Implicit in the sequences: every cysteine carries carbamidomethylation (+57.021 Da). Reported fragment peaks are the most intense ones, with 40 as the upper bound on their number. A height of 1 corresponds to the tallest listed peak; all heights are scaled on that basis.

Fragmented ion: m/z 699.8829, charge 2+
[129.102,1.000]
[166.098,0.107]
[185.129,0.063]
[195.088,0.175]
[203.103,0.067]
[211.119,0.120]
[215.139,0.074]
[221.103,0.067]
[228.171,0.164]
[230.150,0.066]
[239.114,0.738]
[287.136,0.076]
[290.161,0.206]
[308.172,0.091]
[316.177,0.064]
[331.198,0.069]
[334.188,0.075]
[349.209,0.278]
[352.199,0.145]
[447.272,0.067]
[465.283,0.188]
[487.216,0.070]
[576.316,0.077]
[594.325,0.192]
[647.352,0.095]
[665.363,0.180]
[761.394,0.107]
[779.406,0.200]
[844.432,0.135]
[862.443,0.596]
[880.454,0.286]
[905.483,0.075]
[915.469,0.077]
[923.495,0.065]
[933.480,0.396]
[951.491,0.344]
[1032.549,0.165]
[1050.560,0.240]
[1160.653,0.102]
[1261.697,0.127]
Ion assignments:
349.21: y3
1160.65: y11
1261.70: y12
239.11: b2
352.20: b3
465.28: b4
594.33: b5
665.36: b6
779.41: b7
880.45: b8
951.49: b9
1050.56: b10
203.10: y2-H2O
331.20: y3-H2O
221.10: b2-H2O
334.19: b3-H2O
447.27: b4-H2O
576.32: b5-H2O
647.35: b6-H2O
761.39: b7-H2O
862.44: b8-H2O
933.48: b9-H2O
1032.55: b10-H2O
211.12: a2
923.50: a9
215.14: internal TL
228.17: internal VK
230.15: internal KT
287.14: internal ANT
Proposed sequence: HTLIEANTAVKTT, 99%
PTMs: none | Calculated monoisotopic mass: 1397.7514 Da | Precursor error: -0.1 ppm | Bond coverage: 10 of 12 | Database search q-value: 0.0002 | From protein: Small ribosomal subunit protein eS1 (rps-3A, P48154) | Residues: 116-128 | Protein's organism: Caenorhabditis elegans | Precursor neutral mass: 1397.751 Da | Order taken from the database: K11-T13

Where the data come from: The biological material was derived from Caenorhabditis elegans. Protease for the digest: chymotrypsin.